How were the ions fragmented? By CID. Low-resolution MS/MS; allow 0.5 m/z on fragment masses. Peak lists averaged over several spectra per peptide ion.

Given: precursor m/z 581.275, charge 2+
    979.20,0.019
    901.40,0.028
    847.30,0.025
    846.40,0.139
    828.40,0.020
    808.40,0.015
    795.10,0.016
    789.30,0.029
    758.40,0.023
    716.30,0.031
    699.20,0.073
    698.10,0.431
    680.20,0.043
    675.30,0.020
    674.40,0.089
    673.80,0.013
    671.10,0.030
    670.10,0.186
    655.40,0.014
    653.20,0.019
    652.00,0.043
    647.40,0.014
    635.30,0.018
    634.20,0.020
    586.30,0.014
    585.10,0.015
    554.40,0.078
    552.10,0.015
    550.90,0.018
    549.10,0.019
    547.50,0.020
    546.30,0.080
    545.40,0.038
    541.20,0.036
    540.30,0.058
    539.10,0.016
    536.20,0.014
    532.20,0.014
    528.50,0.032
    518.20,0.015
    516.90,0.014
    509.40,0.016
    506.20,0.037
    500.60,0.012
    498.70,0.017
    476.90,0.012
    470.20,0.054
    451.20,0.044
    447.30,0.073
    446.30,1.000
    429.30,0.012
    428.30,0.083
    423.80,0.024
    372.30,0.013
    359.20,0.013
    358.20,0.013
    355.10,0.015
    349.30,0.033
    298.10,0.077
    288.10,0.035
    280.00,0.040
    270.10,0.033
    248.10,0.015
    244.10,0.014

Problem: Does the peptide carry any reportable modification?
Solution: No, there is none to report.

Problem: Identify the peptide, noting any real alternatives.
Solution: EWGDDIPTTK, 99%

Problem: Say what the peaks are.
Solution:
446.30 y4
846.40 y8
674.40 y6
428.30 y4-H2O
298.10 b2-H2O
447.30 y4 M+1
470.20 b4-H2O
288.10 a2
349.30 y3
716.30 b6
847.30 y8 M+1
423.80 y8++
675.30 y6 M+1

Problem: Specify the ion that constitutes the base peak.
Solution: m/z 446.30 is assigned as y4, that is, the last 4 residues (PTTK), charge 1+.